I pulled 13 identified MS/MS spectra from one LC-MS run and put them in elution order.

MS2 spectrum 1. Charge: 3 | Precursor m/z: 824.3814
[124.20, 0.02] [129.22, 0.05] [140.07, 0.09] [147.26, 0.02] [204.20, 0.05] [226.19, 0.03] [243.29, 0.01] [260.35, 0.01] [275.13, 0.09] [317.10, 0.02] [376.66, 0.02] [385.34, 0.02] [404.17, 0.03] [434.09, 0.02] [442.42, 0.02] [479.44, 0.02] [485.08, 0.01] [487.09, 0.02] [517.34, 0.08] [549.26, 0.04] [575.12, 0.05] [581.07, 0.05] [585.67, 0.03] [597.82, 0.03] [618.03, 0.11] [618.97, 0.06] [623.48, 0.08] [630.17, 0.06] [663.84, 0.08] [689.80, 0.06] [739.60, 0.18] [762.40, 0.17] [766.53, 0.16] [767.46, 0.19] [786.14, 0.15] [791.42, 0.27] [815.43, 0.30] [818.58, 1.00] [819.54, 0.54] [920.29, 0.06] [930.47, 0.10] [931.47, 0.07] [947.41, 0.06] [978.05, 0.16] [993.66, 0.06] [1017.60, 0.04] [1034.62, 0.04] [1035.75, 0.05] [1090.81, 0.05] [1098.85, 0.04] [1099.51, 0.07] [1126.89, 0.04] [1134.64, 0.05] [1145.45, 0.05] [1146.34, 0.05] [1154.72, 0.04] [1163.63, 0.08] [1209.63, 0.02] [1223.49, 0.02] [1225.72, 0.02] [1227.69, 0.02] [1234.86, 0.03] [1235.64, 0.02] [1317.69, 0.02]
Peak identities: 818.58 prec-H2O+++, 815.43 y8-H2O+, 762.40 b13-H2O++, 978.05 b17++, 786.14 y15++, 930.47 y9+, 275.13 y3+, 517.34 y5+, 663.84 y13++, 931.47 y9+ iso1, 630.17 b10++, 1134.64 b20++, 204.20 y2+, 1145.45 b9+, 1034.62 b18++, 597.82 y12-H2O++, 404.17 y4+
Best hit: QERKDEDDENGPKPNSDLEAGK, probability 99%
Modifications: none | Cleavages seen: 8 of 21 | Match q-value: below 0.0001 | Measured neutral mass: 2470.122 Da | Order not fixed by the main ion series: Q1-D7, D8-E9, G11-K13, P14-D17, G21-K22

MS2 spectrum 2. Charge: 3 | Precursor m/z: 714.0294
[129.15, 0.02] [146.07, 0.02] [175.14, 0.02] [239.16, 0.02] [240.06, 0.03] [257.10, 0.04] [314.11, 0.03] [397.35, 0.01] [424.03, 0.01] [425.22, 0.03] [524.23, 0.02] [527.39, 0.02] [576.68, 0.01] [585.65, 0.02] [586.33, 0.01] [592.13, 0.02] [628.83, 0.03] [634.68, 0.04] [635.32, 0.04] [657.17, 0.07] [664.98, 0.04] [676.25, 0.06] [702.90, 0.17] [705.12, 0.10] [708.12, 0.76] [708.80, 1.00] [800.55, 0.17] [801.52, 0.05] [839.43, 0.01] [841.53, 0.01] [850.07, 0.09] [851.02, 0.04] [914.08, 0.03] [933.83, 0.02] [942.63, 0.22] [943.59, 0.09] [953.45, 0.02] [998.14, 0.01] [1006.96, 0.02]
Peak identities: 708.80 prec-NH3+++, 708.12 prec-H2O+++, 942.63 y20++, 800.55 y17++, 850.07 y18++, 257.10 b2+, 628.83 y20+++, 914.08 y19++, 240.06 b2-NH3+, 425.22 b4-NH3+, 314.11 b3+, 524.23 b5-NH3+, 239.16 b2-H2O+
Best hit: QQGQVAGARGPHGGPSQPTGPR, probability 90%
Modifications: none | Cleavages seen: 4 of 21 | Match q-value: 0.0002 | Measured neutral mass: 2139.066 Da | Order not fixed by the main ion series: A6-R22

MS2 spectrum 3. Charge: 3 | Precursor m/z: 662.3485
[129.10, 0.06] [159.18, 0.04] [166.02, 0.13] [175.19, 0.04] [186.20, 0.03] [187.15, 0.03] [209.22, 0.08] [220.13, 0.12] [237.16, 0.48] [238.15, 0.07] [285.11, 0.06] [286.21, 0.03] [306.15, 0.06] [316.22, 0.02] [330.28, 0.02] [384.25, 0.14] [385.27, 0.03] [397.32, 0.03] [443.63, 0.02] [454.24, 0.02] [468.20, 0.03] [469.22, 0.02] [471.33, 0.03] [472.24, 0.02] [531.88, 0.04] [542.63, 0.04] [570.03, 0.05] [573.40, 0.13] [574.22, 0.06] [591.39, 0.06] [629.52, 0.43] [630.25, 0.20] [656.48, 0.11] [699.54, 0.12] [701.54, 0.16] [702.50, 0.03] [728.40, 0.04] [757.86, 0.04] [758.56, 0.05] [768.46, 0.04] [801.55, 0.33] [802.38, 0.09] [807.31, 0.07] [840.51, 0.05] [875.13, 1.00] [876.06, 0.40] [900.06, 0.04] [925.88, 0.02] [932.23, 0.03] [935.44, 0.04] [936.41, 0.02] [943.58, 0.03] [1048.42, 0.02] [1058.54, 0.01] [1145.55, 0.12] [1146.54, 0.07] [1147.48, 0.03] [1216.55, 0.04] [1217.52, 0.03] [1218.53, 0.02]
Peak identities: 875.13 y15++, 237.16 b2+, 629.52 y16+++, 801.55 y14++, 701.54 y12++, 384.25 b3+, 573.40 y9++, 220.13 b2-NH3+, 1145.55 y9+, 656.48 prec-H2O+++, 1146.54 y9+ iso1, 807.31 y6+, 306.15 y2+, 175.19 y1+, 1216.55 y10+, 935.44 y7+, 757.86 y13++, 471.33 b4+, 943.58 y16++, 1217.52 y10+ iso1, 936.41 y7+ iso1, 1048.42 y8+
Best hit: VHFSIGKAPLKDEQEMR, probability 99%
Modifications: none | Cleavages seen: 12 of 16 | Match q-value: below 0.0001 | Measured neutral mass: 1984.024 Da | Order not fixed by the main ion series: G6-K7, D12-E15

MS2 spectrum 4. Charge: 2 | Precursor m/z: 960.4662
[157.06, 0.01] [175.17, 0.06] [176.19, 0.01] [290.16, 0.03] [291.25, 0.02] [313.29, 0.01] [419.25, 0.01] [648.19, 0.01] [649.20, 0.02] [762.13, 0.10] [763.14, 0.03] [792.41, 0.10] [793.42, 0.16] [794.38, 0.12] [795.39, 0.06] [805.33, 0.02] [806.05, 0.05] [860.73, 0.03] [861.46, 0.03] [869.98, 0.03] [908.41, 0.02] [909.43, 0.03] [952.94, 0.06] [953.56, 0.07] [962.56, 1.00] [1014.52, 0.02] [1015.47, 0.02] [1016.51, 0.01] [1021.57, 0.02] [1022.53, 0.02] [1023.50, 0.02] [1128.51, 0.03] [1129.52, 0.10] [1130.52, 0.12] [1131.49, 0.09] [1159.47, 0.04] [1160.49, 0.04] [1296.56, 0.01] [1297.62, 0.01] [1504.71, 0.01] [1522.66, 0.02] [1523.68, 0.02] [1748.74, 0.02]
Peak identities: 792.41 y6+, 175.17 y1+, 1128.51 b10+, 290.16 y2+, 313.29 b3+, 419.25 y3+
Best hit: ALQSPEHHIDPIYEDR, probability 90%
Modifications: none | Cleavages seen: 5 of 15 | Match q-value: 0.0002 | Measured neutral mass: 1918.918 Da | Order not fixed by the main ion series: A1-Q3, S4-D10, P11-Y13

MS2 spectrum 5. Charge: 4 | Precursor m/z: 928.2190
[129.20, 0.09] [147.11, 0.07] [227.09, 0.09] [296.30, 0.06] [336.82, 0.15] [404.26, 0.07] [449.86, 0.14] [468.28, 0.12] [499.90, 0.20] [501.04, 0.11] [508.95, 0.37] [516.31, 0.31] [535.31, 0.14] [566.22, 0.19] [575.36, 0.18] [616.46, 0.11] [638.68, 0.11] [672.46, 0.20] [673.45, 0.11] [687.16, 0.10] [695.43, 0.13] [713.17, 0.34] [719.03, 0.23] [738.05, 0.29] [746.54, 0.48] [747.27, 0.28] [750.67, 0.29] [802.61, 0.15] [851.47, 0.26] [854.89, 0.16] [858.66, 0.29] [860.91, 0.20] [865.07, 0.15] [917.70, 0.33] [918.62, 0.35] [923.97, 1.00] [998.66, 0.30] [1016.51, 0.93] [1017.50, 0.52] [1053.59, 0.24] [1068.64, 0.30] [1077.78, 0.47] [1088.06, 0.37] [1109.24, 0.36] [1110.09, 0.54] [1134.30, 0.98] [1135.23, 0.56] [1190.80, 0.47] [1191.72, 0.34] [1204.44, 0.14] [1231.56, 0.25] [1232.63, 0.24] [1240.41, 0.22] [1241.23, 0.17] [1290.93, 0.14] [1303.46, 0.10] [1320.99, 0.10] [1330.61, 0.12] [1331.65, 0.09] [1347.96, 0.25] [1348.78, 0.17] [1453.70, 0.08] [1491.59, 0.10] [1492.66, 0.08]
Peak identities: 923.97 prec-H2O++++, 1134.30 b22++, 1016.51 y10+, 1017.50 y10+ iso1, 1190.80 b23++, 1077.78 b21++, 508.95 y10++, 516.31 y5+, 1068.64 b21-H2O++, 851.47 b8+, 1231.56 y12+, 1347.96 b26++, 719.03 b21+++, 1240.41 b24++, 860.91 b25+++, 575.36 b11++, 1290.93 b25++, 1204.44 y23++, 1330.61 y13+, 616.46 y12++, 1303.46 b13+, 1331.65 y13+ iso1, 129.20 a1+ or y1-H2O+, 147.11 y1+
Best hit: RTPNNPGNPSNPGPPKTPENSLIVTNPSSTQPNSAK, probability 90%
Modifications: none | Cleavages seen: 11 of 35 | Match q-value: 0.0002 | Measured neutral mass: 3708.847 Da | Order not fixed by the main ion series: R1-N8, P9-N11, P12-G13, P14-S21, P27-Q31, P32-A35

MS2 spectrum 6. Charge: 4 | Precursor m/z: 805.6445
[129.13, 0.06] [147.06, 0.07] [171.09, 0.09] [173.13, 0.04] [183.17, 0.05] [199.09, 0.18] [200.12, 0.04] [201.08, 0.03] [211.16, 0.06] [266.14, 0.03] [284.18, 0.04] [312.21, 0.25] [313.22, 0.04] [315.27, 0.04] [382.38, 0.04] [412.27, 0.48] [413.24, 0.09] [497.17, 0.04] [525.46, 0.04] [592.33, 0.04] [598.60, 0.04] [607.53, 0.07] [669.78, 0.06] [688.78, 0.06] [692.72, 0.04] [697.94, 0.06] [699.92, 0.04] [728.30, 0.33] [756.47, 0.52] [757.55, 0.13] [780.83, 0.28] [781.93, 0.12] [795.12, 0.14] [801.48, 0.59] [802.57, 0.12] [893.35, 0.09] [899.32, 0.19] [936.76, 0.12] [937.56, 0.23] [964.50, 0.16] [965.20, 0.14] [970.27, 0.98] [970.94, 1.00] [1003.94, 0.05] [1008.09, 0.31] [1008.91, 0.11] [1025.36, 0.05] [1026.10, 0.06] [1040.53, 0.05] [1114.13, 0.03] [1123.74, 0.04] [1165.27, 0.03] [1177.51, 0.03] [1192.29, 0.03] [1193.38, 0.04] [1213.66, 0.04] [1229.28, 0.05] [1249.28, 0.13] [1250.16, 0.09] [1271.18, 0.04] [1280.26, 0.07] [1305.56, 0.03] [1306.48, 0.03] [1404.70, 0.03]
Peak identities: 970.27 y26+++, 801.48 prec-H2O++++, 412.27 y4+, 1008.09 y27+++, 312.21 b3+, 937.56 b17-H2O++, 899.32 b24+++, 199.09 b2+, 964.50 y26-H2O+++ or y26-NH3+++, 1249.28 y22++, 936.76 b25+++, 413.24 y4+ iso1, 171.09 a2+, 607.53 y11++, 147.06 y1+, 129.13 y1-H2O+, 1003.94 b18++, 1229.28 b22++, 525.46 y5+, 284.18 a3+, 1213.66 y11+, 382.38 y7++, 315.27 y3+, 1114.13 b20++, 1404.70 b25++
Best hit: TPLPTVNERDTENHTSVDGYTETHIPPAK, probability 99%
Modifications: none | Cleavages seen: 10 of 28 | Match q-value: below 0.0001 | Measured neutral mass: 3218.549 Da | Order not fixed by the main ion series: T1-P2, P4-N7, E8-D18, G19-Y20, T21-E22, T23-H24, P27-A28

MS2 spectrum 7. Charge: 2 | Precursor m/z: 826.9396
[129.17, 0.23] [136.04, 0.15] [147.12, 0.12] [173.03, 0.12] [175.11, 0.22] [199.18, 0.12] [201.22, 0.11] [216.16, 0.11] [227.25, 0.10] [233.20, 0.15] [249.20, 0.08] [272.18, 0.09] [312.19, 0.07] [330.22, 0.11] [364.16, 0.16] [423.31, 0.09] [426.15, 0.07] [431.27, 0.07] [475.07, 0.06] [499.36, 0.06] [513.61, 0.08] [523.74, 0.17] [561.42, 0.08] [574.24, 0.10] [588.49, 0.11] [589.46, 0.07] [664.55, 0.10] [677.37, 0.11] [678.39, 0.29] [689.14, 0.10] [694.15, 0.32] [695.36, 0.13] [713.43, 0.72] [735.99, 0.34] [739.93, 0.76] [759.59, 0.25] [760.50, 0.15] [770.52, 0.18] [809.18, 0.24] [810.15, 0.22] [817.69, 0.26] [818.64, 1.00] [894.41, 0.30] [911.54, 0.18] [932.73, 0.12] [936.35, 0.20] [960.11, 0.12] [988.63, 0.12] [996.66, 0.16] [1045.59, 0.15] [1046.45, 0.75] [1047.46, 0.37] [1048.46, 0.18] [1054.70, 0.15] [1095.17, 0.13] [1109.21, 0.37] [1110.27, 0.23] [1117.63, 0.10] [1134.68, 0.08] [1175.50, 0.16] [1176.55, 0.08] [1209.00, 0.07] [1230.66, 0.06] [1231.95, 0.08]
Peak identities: 739.93 b13++, 1046.45 b9-H2O+, 1047.46 b9-H2O+ iso1, 694.15 y12++, 894.41 b7+, 759.59 y7+, 175.11 y1+, 760.50 y7+ iso1, 988.63 y9+, 1117.63 y10+, 423.31 b3+, 249.20 b2-H2O+, 1230.66 y11+
Best hit: HERIENDVATILSR, probability 99%
Modifications: none | Cleavages seen: 6 of 13 | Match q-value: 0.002 | Measured neutral mass: 1651.865 Da | Order not fixed by the main ion series: H1-E2, N6-D7, V8-S13

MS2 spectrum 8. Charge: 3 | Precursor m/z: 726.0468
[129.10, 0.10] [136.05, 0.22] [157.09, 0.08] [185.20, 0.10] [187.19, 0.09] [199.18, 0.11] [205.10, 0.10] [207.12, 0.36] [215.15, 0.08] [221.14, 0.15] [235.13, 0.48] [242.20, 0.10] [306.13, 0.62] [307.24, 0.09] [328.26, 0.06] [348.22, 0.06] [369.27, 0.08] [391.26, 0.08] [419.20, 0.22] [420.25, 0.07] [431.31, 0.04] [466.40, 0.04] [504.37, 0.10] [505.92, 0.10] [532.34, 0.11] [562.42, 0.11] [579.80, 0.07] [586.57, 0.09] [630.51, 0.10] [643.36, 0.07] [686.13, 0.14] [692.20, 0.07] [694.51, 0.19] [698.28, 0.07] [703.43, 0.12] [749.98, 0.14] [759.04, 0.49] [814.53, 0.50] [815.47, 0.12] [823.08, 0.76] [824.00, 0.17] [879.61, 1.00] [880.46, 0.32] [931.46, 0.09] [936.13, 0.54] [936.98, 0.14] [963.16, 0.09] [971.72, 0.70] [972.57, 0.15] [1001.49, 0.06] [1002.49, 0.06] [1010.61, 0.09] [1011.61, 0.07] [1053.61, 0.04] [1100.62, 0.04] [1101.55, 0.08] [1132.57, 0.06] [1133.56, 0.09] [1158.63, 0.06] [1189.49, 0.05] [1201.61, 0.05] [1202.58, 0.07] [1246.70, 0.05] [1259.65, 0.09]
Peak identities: 879.61 y16++, 823.08 y15++, 971.72 y18++, 306.13 b3+, 936.13 y17++, 759.04 y14++, 235.13 b2+, 207.12 a2+, 419.20 b4+, 136.05 imm Y, 694.51 y13++, 749.98 y14-H2O++, 703.43 y6+, 532.34 b5+, 129.10 y1-H2O+, 504.37 a5+, 630.51 y12++, 931.46 y8+, 1259.65 y12+, 391.26 a4+, 1101.55 y10+, 420.25 b4+ iso1, 579.80 y11++, 643.36 b6-NH3+, 1158.63 y11+, 1132.57 b11+, 1001.49 b9-NH3+, 466.40 y8++
Best hit: AYALLQEQTGGIIDAEREAK, probability 99%
Modifications: none | Cleavages seen: 12 of 19 | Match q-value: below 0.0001 | Measured neutral mass: 2175.119 Da | Order not fixed by the main ion series: A1-Y2, I13-D14, A15-K20

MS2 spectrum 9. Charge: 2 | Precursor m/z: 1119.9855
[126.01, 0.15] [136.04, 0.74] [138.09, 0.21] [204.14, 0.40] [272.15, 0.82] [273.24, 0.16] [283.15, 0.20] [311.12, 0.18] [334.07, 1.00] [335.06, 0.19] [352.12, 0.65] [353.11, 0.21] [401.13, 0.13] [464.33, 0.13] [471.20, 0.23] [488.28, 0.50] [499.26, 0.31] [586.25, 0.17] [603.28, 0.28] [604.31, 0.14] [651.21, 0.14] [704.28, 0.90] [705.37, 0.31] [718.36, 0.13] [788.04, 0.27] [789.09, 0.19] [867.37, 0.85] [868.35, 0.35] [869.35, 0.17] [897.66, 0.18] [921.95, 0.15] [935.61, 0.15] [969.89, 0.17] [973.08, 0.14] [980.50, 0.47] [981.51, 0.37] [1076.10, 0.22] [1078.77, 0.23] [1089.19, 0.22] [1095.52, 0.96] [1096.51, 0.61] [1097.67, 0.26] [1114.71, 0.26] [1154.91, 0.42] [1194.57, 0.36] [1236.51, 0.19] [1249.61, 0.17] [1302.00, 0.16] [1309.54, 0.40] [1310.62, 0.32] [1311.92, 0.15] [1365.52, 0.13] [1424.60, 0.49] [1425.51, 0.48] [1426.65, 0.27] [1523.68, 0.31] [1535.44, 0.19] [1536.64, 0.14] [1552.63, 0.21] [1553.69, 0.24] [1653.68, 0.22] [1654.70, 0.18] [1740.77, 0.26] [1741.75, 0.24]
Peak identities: 334.07 b3-H2O+, 1095.52 y9+, 704.28 y6+, 867.37 y7+, 272.15 y2+, 136.04 imm Y, 352.12 b3+, 1096.51 y9+ iso1, 488.28 y4+, 1424.60 y12+, 1425.51 y12+ iso1, 980.50 y8+, 1309.54 y11+, 981.51 y8+ iso1, 1194.57 y10+, 868.35 y7+ iso1, 1310.62 y11+ iso1, 705.37 y6+ iso1, 499.26 b4+, 603.28 y5+, 1740.77 y15+, 1553.69 y13+ iso1, 1741.75 y15+ iso1, 471.20 a4+ or y4-NH3+, 1653.68 y14+, 1552.63 y13+, 353.11 b3+ iso1, 1654.70 y14+ iso1, 586.25 b5+, 935.61 y16-H2O++, 604.31 y5+ iso1, 401.13 y3+
Best hit: STYFSTQDDVDLYTDSEPR, probability 99%
Modifications: none | Cleavages seen: 15 of 18 | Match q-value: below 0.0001 | Measured neutral mass: 2237.956 Da | Order not fixed by the main ion series: S1-Y3, P18-R19

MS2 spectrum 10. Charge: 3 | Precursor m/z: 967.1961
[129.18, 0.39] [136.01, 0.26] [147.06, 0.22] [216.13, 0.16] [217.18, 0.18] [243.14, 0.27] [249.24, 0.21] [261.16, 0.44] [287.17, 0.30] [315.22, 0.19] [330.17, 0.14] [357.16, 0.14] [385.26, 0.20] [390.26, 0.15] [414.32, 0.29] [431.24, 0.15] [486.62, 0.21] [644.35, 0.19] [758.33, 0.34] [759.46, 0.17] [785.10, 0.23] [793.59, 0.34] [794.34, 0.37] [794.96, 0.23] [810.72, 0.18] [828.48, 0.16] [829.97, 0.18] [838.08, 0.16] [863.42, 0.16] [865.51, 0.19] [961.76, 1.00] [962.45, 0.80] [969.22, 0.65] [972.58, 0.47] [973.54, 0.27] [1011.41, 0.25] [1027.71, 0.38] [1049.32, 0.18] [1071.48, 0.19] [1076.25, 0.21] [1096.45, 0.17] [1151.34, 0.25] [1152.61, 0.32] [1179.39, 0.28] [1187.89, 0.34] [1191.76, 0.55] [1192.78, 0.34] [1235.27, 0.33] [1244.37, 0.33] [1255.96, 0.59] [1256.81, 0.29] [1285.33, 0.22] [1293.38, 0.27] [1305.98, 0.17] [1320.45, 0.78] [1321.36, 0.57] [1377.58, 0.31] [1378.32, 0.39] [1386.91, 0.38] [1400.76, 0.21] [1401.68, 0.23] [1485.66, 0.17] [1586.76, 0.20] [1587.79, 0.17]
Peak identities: 1320.45 b24++, 1255.96 b23++, 1191.76 b22++, 261.16 y2+, 1378.32 y24++, 129.18 y1-H2O+, 1027.71 b19++, 758.33 y13++, 1377.58 b25++, 287.17 a4+, 414.32 b5+, 1293.38 y22++, 243.14 y2-H2O+, 794.96 b22+++, 1401.68 y12+, 147.06 y1+, 315.22 b4+, 1071.48 b20++, 828.48 y7-H2O+, 390.26 y3+
Best hit: SGGIVISPFRLEELTNRLASLQQENK, probability 90%
Modifications: none | Cleavages seen: 11 of 25 | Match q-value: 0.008 | Measured neutral mass: 2898.566 Da | Order not fixed by the main ion series: S1-G2, G3-I4, I6-E13, T15-A19, L21-Q22

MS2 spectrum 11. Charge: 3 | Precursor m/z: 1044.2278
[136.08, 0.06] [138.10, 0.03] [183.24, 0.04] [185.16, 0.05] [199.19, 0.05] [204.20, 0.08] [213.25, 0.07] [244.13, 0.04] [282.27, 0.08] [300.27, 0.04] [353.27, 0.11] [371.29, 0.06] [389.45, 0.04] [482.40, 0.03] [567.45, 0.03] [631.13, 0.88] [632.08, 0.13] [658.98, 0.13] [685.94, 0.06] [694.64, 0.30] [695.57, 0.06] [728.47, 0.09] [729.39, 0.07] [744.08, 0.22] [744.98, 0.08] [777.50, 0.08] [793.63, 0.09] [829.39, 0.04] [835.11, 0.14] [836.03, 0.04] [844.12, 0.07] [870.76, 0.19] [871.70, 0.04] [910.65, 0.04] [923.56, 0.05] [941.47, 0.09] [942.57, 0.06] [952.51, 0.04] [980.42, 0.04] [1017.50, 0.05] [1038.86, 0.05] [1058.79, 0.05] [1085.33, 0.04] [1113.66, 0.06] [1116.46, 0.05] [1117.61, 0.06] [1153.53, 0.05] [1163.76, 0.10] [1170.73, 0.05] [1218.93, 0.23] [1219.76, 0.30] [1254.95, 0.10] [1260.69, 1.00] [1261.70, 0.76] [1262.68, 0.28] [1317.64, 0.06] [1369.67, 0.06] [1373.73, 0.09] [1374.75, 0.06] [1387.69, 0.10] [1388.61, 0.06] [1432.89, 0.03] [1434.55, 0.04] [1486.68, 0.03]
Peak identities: 1260.69 y12+, 631.13 y12++, 1261.70 y12+ iso1, 694.64 b14++, 744.08 b15++, 870.76 b18-H2O++, 835.11 b17-H2O++, 658.98 b13++, 353.27 b4-H2O+, 1163.76 y11+, 1387.69 b14+, 941.47 b10+, 793.63 b16++, 1373.73 y13+, 282.27 b3-H2O+, 777.50 y7+, 844.12 b17++, 213.25 b2+, 942.57 b10+ iso1, 1388.61 b14+ iso1, 136.08 imm Y, 1369.67 b14-H2O+, 371.29 b4+, 1374.75 y13+ iso1, 185.16 a2+, 1153.53 b12+, 923.56 b10-H2O+, 300.27 b3+, 482.40 y4+, 567.45 b6+, 1486.68 b15+
Best hit: VISAPVSDATPDYAVVTALPPTSTPPTPPLR, probability 90%
Modifications: none | Cleavages seen: 16 of 30 | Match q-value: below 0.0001 | Measured neutral mass: 3129.662 Da | Order not fixed by the main ion series: V1-I2, P5-V6, S7-T10, P11-D12, P21-T24, P25-T27, P28-R31

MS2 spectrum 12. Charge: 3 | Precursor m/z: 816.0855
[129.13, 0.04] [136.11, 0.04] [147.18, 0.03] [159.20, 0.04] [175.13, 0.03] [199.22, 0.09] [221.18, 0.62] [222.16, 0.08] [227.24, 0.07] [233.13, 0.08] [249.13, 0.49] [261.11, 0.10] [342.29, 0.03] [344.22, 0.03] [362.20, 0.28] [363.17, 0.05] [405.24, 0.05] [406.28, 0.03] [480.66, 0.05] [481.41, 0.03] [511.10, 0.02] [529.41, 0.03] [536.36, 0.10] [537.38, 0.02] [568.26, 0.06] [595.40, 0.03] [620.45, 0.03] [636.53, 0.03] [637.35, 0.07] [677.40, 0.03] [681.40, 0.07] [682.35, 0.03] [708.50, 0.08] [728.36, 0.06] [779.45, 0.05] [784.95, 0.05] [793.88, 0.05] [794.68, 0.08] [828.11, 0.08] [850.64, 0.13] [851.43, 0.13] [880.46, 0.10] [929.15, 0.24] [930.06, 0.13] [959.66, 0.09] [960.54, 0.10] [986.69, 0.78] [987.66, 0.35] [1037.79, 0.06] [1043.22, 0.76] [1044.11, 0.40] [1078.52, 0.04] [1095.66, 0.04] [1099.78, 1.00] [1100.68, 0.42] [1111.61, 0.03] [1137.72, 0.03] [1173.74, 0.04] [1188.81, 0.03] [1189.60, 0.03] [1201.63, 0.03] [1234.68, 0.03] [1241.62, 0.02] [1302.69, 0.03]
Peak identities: 1099.78 y18++, 986.69 y16++, 1043.22 y17++, 221.18 a2+, 249.13 b2+, 362.20 b3+, 929.15 y15++, 828.11 y13++, 681.40 y5+, 568.26 y4+, 363.17 b3+ iso1, 405.24 y3+, 129.13 y1-H2O+, 136.11 imm Y, 147.18 y1+, 682.35 y5+ iso1, 344.22 b3-H2O+
Best hit: TFLLDSDYERIELGLLYEEK, probability 99%
Modifications: none | Cleavages seen: 9 of 19 | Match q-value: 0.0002 | Measured neutral mass: 2445.235 Da | Order not fixed by the main ion series: T1-F2, S6-D7, Y8-L15

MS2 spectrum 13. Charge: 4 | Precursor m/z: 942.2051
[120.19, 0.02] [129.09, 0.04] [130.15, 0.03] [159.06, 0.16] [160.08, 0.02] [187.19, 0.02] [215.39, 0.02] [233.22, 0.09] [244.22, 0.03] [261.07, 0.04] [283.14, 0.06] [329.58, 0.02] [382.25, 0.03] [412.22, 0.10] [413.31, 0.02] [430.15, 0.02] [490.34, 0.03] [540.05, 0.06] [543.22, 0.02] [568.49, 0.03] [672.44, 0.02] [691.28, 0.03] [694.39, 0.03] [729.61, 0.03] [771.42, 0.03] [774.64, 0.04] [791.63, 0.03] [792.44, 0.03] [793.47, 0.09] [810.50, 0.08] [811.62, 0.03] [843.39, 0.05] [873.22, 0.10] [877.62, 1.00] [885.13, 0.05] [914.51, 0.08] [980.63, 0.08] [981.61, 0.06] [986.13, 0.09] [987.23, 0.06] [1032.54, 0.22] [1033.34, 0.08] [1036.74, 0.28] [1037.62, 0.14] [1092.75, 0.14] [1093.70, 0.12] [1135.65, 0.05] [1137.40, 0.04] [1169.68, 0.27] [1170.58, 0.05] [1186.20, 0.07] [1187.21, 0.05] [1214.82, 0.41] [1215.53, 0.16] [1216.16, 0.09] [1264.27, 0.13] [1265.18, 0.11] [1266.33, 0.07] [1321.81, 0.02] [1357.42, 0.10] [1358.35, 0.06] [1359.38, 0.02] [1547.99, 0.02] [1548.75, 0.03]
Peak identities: 1214.82 y20++, 1036.74 y17++, 1169.68 y30+++, 1032.54 y26+++, 159.06 imm W, 1092.75 y18++, 1264.27 y21++, 1357.42 y22++, 412.22 y3-H2O+, 986.13 y16++, 233.22 a2+, 810.50 y20+++, 1186.20 y19++, 885.13 y14++, 261.07 b2+, 1547.99 y26++, 120.19 imm F, 430.15 y3+, 672.44 b6+, 543.22 b5+
Best hit: IFPGQEPANVWVGWITSDFHQYDTGFDLDRVR, probability 90%
Modifications: none | Cleavages seen: 12 of 31 | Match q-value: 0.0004 | Measured neutral mass: 3764.791 Da | Order not fixed by the main ion series: I1-F2, P3-Q5, P7-V10, S17-D18, F19-D29, R30-R32

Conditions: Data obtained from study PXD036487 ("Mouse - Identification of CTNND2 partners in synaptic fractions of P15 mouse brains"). organism=Mus musculus. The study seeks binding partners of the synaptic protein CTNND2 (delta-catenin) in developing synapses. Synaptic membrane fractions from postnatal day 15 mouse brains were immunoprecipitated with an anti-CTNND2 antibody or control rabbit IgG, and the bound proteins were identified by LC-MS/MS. Conditions of this sample: strain: Swiss; material: brain synaptic membrane fraction; time: postnatal day 15. The peptides come from proteins digested with trypsin. How were the spectra acquired? On Orbitrap Fusion, using HCD. Expect fragment mass errors of up to 0.5 m/z.